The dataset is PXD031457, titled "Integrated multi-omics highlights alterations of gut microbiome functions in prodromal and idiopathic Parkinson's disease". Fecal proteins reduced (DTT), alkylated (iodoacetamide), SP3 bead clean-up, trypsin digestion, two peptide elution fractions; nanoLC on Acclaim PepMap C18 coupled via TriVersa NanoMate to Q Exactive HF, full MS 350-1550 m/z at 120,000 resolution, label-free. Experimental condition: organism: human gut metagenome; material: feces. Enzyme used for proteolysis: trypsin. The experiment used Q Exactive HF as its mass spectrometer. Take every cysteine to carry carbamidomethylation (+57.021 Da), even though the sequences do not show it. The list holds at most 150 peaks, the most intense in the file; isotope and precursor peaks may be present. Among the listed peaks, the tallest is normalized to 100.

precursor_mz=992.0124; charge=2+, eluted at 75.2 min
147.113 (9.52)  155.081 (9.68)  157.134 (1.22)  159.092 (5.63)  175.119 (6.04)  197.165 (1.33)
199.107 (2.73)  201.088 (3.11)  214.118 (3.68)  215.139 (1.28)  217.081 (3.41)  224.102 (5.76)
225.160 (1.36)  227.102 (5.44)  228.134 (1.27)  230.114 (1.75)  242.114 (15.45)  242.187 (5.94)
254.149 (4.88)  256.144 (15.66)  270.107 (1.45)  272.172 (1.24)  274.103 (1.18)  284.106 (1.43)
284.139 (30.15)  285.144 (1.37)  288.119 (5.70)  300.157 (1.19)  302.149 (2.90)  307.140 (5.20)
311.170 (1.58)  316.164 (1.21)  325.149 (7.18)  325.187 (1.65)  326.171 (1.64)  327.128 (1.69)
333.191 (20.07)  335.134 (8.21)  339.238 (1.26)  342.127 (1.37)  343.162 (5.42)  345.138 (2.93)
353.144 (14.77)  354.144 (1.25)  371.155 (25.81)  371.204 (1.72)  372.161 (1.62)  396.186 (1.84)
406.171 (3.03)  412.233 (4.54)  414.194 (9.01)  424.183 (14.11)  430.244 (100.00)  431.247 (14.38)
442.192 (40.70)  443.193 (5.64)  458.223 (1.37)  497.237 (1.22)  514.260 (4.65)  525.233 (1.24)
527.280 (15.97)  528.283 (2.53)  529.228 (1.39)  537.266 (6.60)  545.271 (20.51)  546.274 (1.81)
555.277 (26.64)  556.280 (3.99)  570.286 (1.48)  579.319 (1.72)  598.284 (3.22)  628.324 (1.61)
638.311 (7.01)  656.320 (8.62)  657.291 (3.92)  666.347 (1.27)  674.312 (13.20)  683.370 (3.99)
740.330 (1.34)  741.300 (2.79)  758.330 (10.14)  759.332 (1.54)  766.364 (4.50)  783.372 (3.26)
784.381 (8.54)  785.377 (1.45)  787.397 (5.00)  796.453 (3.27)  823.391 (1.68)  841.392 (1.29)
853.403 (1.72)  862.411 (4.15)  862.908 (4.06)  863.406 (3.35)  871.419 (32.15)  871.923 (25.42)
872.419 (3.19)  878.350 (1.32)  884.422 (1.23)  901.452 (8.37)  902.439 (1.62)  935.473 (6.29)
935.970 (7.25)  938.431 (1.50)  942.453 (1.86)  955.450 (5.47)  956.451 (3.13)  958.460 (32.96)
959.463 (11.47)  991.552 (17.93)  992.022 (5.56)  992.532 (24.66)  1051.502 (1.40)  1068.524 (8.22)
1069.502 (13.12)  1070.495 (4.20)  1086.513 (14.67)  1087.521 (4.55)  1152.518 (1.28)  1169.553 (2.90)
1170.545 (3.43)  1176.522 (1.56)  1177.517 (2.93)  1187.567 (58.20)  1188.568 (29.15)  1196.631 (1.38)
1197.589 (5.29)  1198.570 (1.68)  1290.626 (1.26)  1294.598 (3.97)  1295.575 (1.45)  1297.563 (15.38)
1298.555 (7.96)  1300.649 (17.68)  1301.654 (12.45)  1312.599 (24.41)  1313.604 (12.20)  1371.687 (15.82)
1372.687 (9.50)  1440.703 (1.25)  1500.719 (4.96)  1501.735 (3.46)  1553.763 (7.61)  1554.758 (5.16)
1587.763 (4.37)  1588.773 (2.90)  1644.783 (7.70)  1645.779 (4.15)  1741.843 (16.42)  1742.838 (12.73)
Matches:
- LKPGSEAITQGNIEDPWK 99%
Calculated mass: 1982.0109 Da
Measured neutral mass: 1982.010 Da
Residues the ladder does not order: G11-N12
Fragment matches: {"147.113": "y1+", "155.081": "internal-PG", "159.092": "immonium W", "201.088": "internal-EA", "215.139": "internal-IT", "217.081": "internal-SE", "224.102": "internal-PGS-H2O", "225.160": "b2-NH3+", "228.134": "internal-NI", "230.114": "internal-TQ", "242.114": "internal-PGS", "242.187": "b2+", "256.144": "internal-PW-CO", "270.107": "internal-SEA-H2O", "274.103": "internal-GSE", "284.139": "internal-PW", "285.144": "internal-PW isotope", "288.119": "internal-SEA", "316.164": "y2-NH3+", "333.191": "y2+", "339.238": "b3+", "342.127": "internal-EDP", "345.138": "internal-GSEA", "371.155": "internal-PGSE", "372.161": "internal-PGSE isotope", "412.233": "y3-H2O+", "414.194": "internal-GNIE", "430.244": "y3+", "431.247": "y3+ isotope", "442.192": "internal-PGSEA", "443.193": "internal-PGSEA isotope", "545.271": "y4+", "546.274": "y4+ isotope", "555.277": "internal-PGSEAI", "556.280": "internal-PGSEAI isotope", "657.291": "y5-NH3+", "666.347": "b7-NH3+", "674.312": "y5+", "683.370": "b7+", "787.397": "y6+", "796.453": "b8+", "862.411": "y16-H2O++", "862.908": "y16-H2O++ isotope", "863.406": "y16-H2O++ 2nd isotope", "871.419": "y16++", "871.923": "y16++ isotope", "872.419": "y16++ 2nd isotope", "884.422": "y7-NH3+", "935.473": "y17++", "935.970": "y17++ isotope", "958.460": "y8+", "959.463": "y8+ isotope", "1069.502": "y9-NH3+", "1086.513": "y9+", "1087.521": "y9+ isotope", "1169.553": "y10-H2O+", "1170.545": "y10-NH3+", "1187.567": "y10+", "1188.568": "y10+ isotope", "1196.631": "b12+", "1300.649": "y11+", "1301.654": "y11+ isotope", "1371.687": "y12+", "1372.687": "y12+ isotope", "1500.719": "y13+", "1501.735": "y13+ isotope", "1553.763": "b15+", "1554.758": "b15+ isotope", "1587.763": "y14+", "1588.773": "y14+ isotope", "1644.783": "y15+", "1645.779": "y15+ isotope", "1741.843": "y16+", "1742.838": "y16+ isotope"}